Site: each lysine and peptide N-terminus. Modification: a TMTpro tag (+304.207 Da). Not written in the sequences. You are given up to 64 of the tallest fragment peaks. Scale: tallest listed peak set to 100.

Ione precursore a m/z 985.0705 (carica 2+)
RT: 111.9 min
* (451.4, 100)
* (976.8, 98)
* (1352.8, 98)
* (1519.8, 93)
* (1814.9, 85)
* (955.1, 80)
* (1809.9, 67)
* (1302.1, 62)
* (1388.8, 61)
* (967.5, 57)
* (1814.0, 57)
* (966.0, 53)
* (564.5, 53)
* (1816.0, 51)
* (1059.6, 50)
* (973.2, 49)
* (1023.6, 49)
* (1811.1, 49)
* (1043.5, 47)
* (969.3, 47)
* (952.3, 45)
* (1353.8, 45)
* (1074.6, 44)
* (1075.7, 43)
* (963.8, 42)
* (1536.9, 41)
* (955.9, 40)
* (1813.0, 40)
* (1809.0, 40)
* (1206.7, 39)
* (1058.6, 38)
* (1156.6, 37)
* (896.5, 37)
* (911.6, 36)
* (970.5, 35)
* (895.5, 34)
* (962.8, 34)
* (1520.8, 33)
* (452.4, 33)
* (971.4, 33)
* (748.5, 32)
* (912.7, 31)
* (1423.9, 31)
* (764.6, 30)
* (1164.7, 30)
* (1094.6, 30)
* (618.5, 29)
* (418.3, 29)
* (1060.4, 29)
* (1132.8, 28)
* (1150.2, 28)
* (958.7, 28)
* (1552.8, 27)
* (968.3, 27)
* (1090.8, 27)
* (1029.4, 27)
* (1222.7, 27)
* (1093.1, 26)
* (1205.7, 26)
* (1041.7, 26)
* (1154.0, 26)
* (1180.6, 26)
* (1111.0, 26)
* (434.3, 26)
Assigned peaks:
451.4  y1 +K
564.5  y2 +I
764.6  y4 +SI
911.6  y5 +F
1074.6  y6 +Y
434.3  b1 +E
748.5  b4 +LSN
895.5  b5 +F
1058.6  b6 +Y
1205.7  b7 +F
1041.7  b6-NH3
452.4  y1 13C
First choice: ELSNFYFSIIK
Confidence in the match: 0.99
Mods: only the fixed ones; Formula: C82[13C]14H147N15[15N]4O24; Monoisotopic mass: 1968.1217 Da; Explained intensity: 17%; Protein match: Isoleucine--tRNA ligase, mitochondrial (IARS2, Q9NSE4); Protein positions: 793-803; Protein's organism: Homo sapiens; Order not shown by the fragments: L2-N4, S8-I9

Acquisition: The sample was obtained from Homo sapiens. Recorded for this sample: strain: HEK293T; material: cultured cells; extract: AHA-labelled newly synthesized proteins, streptavidin enrichment. The protease used was trypsin. The peptide ions were fragmented by CID; the mass spectrometer was Orbitrap Fusion Lumos. Fragment tolerance: 0.5 m/z.